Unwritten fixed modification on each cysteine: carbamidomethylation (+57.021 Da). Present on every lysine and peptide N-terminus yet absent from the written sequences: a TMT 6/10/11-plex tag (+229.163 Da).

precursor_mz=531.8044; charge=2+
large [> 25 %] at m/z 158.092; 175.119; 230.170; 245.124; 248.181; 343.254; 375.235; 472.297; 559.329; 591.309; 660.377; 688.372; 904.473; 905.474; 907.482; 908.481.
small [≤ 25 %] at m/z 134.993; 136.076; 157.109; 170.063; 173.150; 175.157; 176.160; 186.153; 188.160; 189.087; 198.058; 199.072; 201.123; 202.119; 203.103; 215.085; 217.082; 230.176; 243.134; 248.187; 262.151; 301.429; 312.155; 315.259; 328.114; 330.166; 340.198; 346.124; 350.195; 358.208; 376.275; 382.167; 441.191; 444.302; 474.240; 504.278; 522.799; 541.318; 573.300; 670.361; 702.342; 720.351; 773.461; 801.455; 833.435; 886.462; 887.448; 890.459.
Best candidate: LESELSR
Confidence: confident
Other possibilities: none
Formula: C42[13C]4H80N11[15N]O16; Intensity explained: 66%; Order not shown by the fragments: none
Fragment matches:
157.109	y1-18
158.092	y1-17
175.119	y1
189.087	int. ES-28
199.072	int. ES-18
201.123	int. LS
217.082	int. ES
230.170	whole tag
243.134	int. EL
245.124	y2-17
262.151	y2
312.155	int. SEL-18
315.259	a1
328.114	int. ESE-18
330.166	int. SEL
343.254	b1
346.124	int. ESE
358.208	y3-17
375.235	y3
444.302	a2
472.297	b2
504.278	y4
522.799	precursor-18(2+)
541.318	b3-18
559.329	b3
573.300	y5-18
591.309	y5
660.377	a4
670.361	b4-18
688.372	b4
702.342	y6-18
720.351	y6
773.461	a5
801.455	b5

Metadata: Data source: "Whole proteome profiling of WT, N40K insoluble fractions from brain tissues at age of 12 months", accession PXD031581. Organism of origin: Mus musculus. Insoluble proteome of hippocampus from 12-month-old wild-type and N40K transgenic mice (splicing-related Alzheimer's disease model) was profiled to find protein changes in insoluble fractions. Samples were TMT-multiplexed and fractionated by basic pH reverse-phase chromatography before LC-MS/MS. Recorded for this sample: run type: fraction series; material: hippocampus; time: 12 months of age; extract: RIPA-insoluble fraction (8 M urea, 2% SDS); tmt mix: wild type and N40K transgenic; fraction: 29. For digestion, trypsin was used. For these measurements the instrument was Q Exactive HF and fragmentation was done by HCD.